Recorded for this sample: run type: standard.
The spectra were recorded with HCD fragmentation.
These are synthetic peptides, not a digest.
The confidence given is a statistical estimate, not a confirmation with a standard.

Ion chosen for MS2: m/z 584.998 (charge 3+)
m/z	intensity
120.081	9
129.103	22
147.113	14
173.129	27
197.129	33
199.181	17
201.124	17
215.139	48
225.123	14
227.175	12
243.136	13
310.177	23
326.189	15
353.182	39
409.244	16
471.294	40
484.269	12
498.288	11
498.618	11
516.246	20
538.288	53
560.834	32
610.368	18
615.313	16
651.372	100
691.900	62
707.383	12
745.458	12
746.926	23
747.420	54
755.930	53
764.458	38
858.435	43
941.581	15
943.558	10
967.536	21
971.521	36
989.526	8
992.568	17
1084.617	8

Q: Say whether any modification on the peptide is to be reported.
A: None.

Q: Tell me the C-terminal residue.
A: The residue is lysine (K).

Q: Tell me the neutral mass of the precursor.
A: The value is 1751.972 Da, the product of (m/z − 1.00728) and 3.

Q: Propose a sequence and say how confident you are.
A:
1. EIQYVKDLLIEVYK	99%

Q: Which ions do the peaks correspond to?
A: 147.113 is y1 +K; 310.177 is y2 +Y; 409.244 is y3 +V; 538.288 is y4 +E; 651.372 is y5 +I; 326.189 is y5 2+; 764.458 is y6 +L; 992.568 is y8 +DL; 560.834 is y9 2+ +K; 610.368 is y10 2+ +V; 691.900 is y11 2+ +Y; 755.930 is y12 2+ +Q; 243.136 is b2 +EI; 989.526 is b8; 129.103 is y1-H2O; 746.926 is y12-H2O 2+; 225.123 is b2-H2O; 353.182 is b3-H2O; 516.246 is b4-H2O; 615.313 is b5-H2O; 858.435 is b7-H2O; 971.521 is b8-H2O; 215.139 is a2; 199.181 is int LL-CO; 227.175 is int LL

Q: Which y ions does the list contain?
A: y1, y2, y3, y4, y5, y6, y8, y9, y10, y11 and y12.